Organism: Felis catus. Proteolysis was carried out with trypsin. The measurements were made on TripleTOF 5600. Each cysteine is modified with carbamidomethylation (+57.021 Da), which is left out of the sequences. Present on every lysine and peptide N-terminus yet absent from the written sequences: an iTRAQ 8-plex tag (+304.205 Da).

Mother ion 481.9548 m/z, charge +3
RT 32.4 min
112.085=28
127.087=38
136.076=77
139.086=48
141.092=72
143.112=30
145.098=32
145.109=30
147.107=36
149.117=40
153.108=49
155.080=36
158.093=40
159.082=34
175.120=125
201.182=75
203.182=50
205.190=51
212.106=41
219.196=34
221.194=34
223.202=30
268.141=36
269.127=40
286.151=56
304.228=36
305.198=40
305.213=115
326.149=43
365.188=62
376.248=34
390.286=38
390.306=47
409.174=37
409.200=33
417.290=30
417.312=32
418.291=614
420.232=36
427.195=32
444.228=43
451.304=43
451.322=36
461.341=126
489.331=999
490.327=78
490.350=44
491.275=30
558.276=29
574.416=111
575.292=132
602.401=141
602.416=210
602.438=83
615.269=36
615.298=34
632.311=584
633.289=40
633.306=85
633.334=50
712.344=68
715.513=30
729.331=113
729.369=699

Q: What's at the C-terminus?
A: The residue is arginine (R).

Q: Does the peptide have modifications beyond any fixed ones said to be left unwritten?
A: The answer is no.

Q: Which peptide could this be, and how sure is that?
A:
- LAIIPGGGGTQR (0.99)

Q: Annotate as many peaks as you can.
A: 158.093 [y1-NH3] | 175.120 [y1] | 269.127 [internal-PGGG] | 286.151 [y2-NH3] | 305.213 [tag ion] | 326.149 [internal-PGGGG] | 365.188 [y8++] | 390.306 [a1] | 418.291 [b1] | 427.195 [internal-PGGGGT] | 444.228 [y4-NH3] | 461.341 [a2] | 489.331 [b2] | 574.416 [a3] | 575.292 [y6] | 602.416 [b3] | 632.311 [y7] | 712.344 [y8-NH3] | 715.513 [b4] | 729.369 [y8]

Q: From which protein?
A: AU RNA binding methylglutaconyl-CoA hydratase (AUH, A0ABI7WWN2), residues 212 to 223.